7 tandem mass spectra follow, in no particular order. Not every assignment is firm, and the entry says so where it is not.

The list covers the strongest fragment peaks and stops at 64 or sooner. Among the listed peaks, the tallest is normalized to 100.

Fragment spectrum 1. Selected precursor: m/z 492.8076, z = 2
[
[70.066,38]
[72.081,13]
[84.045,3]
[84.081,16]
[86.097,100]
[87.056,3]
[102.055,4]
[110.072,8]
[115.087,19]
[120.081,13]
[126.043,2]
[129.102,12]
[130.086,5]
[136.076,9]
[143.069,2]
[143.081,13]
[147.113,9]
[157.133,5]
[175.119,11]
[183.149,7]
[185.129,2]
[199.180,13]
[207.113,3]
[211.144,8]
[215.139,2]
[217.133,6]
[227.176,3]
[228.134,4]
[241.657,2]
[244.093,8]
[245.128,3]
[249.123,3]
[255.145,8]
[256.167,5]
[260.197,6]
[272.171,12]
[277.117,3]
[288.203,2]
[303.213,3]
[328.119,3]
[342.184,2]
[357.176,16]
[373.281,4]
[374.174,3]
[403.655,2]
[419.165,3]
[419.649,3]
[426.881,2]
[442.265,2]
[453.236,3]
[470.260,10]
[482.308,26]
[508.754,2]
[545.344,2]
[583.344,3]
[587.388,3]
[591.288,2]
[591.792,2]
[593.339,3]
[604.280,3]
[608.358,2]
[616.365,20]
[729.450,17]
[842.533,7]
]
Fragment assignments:
86.097 → Imm-L/I
616.365 → y5
115.087 → a2
729.450 → y6
84.081 → Imm-K-17
357.176 → int INE
143.081 → b2
129.102 → y1-18
470.260 → int LINE
147.113 → y1
842.533 → y7
260.197 → y2
256.167 → b3
130.086 → y1-17
102.055 → Imm-E
373.281 → y3
87.056 → Imm-N
84.045 → Imm-E-18
Top hit: AALINEILK
Chance of being right: 0.99
Not ruled out: none
Precursor error: -0.9 ppm
Intensity explained: 51%

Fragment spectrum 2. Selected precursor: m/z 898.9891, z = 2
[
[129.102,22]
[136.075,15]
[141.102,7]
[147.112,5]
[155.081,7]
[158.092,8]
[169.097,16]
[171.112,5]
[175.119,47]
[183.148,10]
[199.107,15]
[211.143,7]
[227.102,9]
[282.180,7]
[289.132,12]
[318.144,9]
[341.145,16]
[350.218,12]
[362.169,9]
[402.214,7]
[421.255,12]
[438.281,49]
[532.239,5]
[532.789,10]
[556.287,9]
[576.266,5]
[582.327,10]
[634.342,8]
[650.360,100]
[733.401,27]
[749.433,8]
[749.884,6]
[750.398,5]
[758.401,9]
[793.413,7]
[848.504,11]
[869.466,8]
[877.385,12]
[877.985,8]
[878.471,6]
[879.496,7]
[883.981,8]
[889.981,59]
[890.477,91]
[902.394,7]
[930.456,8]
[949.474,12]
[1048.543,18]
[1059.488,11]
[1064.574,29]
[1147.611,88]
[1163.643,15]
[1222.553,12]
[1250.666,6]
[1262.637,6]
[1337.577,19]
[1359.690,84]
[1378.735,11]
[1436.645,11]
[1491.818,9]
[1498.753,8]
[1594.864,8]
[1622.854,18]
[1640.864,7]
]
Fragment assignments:
650.360 → b6
890.477 → precursor-17^2
1147.611 → y10
1359.690 → y12
889.981 → precursor-18^2
438.281 → b4
175.119 → y1
1064.574 → b10
733.401 → y6
1622.854 → b15
1048.543 → y9
169.097 → b2
1163.643 → b11
421.255 → b4-17
949.474 → y8
289.132 → y2-17
1378.735 → b13
848.504 → b8
582.327 → b11^2
532.789 → b10^2
183.148 → int PI-28
758.401 → y13^2
1491.818 → b14
1498.753 → y13-17
158.092 → y1-17
1594.864 → a15
749.433 → b7
402.214 → y3-17
211.143 → int PI
282.180 → b3
141.102 → a2
1250.666 → b12
749.884 → y13-17^2
1262.637 → y11
Top hit: APIRPDVVSEVSQLMR
Chance of being right: 0.99
Not ruled out: none
Precursor error: +1.2 ppm
Intensity explained: 74%
Taxon: Aedes aegypti

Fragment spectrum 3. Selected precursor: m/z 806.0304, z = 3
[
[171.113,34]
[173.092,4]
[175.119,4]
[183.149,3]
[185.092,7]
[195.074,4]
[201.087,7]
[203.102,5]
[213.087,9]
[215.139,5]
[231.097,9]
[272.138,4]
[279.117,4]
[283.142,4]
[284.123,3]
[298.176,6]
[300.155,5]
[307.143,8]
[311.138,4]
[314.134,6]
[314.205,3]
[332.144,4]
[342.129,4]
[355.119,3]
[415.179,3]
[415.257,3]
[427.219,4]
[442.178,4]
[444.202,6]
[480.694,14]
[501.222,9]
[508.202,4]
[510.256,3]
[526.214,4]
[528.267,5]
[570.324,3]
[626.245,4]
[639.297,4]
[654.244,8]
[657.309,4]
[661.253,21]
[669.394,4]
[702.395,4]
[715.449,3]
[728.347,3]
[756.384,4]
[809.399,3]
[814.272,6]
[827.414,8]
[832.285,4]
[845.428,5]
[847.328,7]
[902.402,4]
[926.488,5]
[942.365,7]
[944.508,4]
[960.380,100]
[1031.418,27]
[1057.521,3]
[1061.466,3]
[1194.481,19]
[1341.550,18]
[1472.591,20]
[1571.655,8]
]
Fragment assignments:
960.380 → y7
171.113 → b2
1031.418 → y8
661.253 → y5
1472.591 → y11
1194.481 → y9
1341.550 → y10
480.694 → y7^2
213.087 → int ET-18
231.097 → int ET
501.222 → y4
1571.655 → y12
307.143 → y2
827.414 → b8-18
654.244 → int P(ox)WC(cam)GH
847.328 → y6
201.087 → int AE
185.092 → int AP(ox)
314.134 → int TET-18
444.202 → y3
814.272 → int P(ox)WC(cam)GHC(cam)
926.488 → b9-18
203.102 → int TT
845.428 → b8
300.155 → b3
215.139 → int TL
332.144 → int TET
311.138 → int FY
442.178 → int MFY
279.117 → int MF
173.092 → int AE-28
283.142 → int FY-28
1057.521 → b10-18
415.257 → int TTLV
355.119 → int C(cam)GH
314.205 → int TLV
Top hit: VAETETTLVMFYAP(ox)WC(cam)GHC(cam)K
Chance of being right: 0.70
Not ruled out: VAETETTLVMFYAPW(ox)C(cam)GHC(cam)K [0.25]

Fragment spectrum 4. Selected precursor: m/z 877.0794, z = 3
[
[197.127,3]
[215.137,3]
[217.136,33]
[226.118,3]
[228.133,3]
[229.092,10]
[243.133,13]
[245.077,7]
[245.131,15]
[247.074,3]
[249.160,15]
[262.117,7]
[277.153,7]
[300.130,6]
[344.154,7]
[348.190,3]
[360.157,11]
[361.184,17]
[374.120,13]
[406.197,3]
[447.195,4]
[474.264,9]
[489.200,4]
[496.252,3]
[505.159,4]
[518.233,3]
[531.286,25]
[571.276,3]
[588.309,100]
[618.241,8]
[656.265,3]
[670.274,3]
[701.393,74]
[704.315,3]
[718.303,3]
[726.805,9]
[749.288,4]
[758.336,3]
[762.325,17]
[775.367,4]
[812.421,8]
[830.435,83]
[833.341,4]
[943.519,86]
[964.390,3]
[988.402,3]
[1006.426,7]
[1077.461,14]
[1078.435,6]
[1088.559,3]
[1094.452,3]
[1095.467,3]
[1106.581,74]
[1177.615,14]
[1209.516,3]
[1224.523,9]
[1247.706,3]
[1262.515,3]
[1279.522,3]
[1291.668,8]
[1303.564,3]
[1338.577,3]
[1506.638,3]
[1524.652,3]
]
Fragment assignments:
588.309 → y6
943.519 → y9
830.435 → y8
701.393 → y7
1106.581 → y10
217.136 → a2
531.286 → y5
361.184 → y3
762.325 → b13^2
249.160 → int YL-28
245.131 → b2
1077.461 → b9
1177.615 → y11
374.120 → int DEE
243.133 → int LE
360.157 → b3
229.092 → int NN
726.805 → b12^2
1224.523 → b10
474.264 → y4
618.241 → b5
812.421 → y15^2
1291.668 → y12
1006.426 → b8
245.077 → int DE
344.154 → y3-17
277.153 → int YL
262.117 → int FN
300.130 → int NNA
505.159 → int MDEE
489.200 → b4
749.288 → b6
447.195 → int AFNN
988.402 → b8-18
718.303 → b12-17^2
1338.577 → b11
228.133 → int LGG
571.276 → y6-17
215.137 → int LE-28
1088.559 → y10-18
1506.638 → b13-17
247.074 → int MD
406.197 → int YLE
348.190 → int AYL
Top hit: LMDEEMKEAFNNAYLELGGLGER
Chance of being right: 0.99
Not ruled out: none
Precursor error: -1.4 ppm
Intensity explained: 92%

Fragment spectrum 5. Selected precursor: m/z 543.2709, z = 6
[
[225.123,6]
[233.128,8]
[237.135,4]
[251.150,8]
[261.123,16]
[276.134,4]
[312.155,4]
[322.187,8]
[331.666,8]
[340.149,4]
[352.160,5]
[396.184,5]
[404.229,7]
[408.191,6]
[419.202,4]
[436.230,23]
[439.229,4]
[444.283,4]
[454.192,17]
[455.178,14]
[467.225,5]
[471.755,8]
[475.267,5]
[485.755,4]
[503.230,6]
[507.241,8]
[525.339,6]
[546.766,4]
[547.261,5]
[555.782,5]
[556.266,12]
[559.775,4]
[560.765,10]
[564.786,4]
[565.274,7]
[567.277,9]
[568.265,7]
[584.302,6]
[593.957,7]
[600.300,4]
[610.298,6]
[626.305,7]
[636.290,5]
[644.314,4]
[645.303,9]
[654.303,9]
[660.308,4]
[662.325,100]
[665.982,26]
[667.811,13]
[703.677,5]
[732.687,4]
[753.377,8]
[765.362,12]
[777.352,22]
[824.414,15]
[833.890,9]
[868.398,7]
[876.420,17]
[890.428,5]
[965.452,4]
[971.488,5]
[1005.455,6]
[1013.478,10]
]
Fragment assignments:
662.325 → y5
665.982 → y16^3
436.230 → y3
777.352 → y6
876.420 → y7
454.192 → b4-18
824.414 → b8-17
455.178 → b4-17
556.266 → y13^3
765.362 → y12^2
1013.478 → y8
645.303 → y5-17
567.277 → b5-18
833.890 → y13^2
251.150 → int LH
753.377 → b7-17
322.187 → y2
331.666 → y5^2
507.241 → y8^2
565.274 → y4
404.229 → int KGAF
568.265 → b5-17
593.957 → y14^3
225.123 → b2-17
547.261 → y4-18
703.677 → y17^3
352.160 → int HVD
467.225 → int SELH
890.428 → y14^2
971.488 → b9-17
276.134 → int GAF
564.786 → b11-18^2
732.687 → y18^3
485.755 → b9-18^2
419.202 → y3-17
237.135 → int HV
340.149 → b3-17
312.155 → int VDP
644.314 → y5-18
Top hit: QLDDLKGAFASLSELHC(cam)DKLHVDPENFR
Chance of being right: 0.90
Not ruled out: none
Precursor error: -0.3 ppm
Intensity explained: 73%
Taxon: Bos taurus

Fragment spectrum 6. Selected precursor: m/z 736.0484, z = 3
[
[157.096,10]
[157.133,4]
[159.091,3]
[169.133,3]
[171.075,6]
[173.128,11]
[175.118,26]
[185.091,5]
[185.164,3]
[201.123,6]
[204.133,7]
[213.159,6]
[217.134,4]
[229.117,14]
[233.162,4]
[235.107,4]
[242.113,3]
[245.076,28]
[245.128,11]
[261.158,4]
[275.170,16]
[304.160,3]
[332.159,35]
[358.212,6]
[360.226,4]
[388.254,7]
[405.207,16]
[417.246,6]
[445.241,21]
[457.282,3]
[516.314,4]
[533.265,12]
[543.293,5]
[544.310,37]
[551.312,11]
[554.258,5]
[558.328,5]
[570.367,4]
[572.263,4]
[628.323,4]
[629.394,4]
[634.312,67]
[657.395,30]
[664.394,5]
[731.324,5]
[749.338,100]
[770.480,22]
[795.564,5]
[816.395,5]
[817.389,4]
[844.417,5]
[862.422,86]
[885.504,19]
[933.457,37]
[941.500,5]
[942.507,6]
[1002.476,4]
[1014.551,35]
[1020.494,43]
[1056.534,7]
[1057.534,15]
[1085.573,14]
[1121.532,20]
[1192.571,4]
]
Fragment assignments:
749.338 → y6
862.422 → y7
634.312 → y5
1020.494 → y9
544.310 → b5
933.457 → y8
1014.551 → b9
332.159 → b3
657.395 → b6
245.076 → int DE
175.118 → y1
770.480 → b7
445.241 → b4
1121.532 → y10
885.504 → b8
405.207 → y3
229.117 → int LD
1085.573 → b10
533.265 → y4
245.128 → int PF
157.096 → a2
417.246 → a4
358.212 → int PFI
213.159 → int IV
201.123 → int LD-28
731.324 → y6-18
185.091 → b2
844.417 → y7-18
1192.571 → y11
217.134 → int PF-28
516.314 → a5
1002.476 → y9-18
360.226 → int FIV
233.162 → int FI-28
629.394 → a6
261.158 → int FI
304.160 → y2
185.164 → int IV-28
Top hit: SPFIVLLDEATSALDTQTER
Chance of being right: 0.99
Not ruled out: none
Precursor error: +3.1 ppm
Intensity explained: 83%

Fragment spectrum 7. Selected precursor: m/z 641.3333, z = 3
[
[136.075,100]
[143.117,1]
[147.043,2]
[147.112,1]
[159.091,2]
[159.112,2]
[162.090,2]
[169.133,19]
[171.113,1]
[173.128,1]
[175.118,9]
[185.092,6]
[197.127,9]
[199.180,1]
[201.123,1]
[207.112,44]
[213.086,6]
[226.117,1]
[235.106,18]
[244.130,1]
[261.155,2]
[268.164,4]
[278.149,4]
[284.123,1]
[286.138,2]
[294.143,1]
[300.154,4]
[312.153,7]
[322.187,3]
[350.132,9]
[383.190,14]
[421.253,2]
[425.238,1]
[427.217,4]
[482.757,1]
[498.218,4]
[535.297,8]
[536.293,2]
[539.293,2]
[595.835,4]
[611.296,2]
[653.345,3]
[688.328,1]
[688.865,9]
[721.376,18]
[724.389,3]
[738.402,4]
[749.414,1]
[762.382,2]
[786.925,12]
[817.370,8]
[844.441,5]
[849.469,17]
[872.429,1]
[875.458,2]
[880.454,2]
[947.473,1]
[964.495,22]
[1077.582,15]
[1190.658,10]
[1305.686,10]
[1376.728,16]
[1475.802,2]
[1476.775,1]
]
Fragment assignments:
136.075 → Imm-Y
207.112 → a2
964.495 → y7
169.133 → int PV-28
721.376 → y5
235.106 → b2
849.469 → y6
1376.728 → y11
1077.582 → y8
383.190 → int ADPV
786.925 → y13^2
1305.686 → y10
1190.658 → y9
197.127 → int PV
175.118 → y1
350.132 → b3
688.865 → y11^2
535.297 → y4
312.153 → int DPV
185.092 → int DP-28
213.086 → int DP
844.441 → y14^2
738.402 → y12^2
595.835 → y9^2
300.154 → int ADL
268.164 → int PVA
322.187 → y2
653.345 → y10^2
1475.802 → y12
421.253 → y3
159.091 → Imm-W
539.293 → y8^2
286.138 → int VAD
947.473 → y7-17
425.238 → y6^2
143.117 → int VA-28
171.113 → int VA
244.130 → int DK
284.123 → int ADP
482.757 → y7^2
Top hit: YADPVADLLDKWNVFR
Chance of being right: 0.99
Not ruled out: none
Precursor error: +2.4 ppm
Intensity explained: 89%

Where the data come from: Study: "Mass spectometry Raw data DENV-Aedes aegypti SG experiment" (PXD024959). Species in the dataset: Aedes aegypti and Dengue virus. Proteins were digested with trypsin.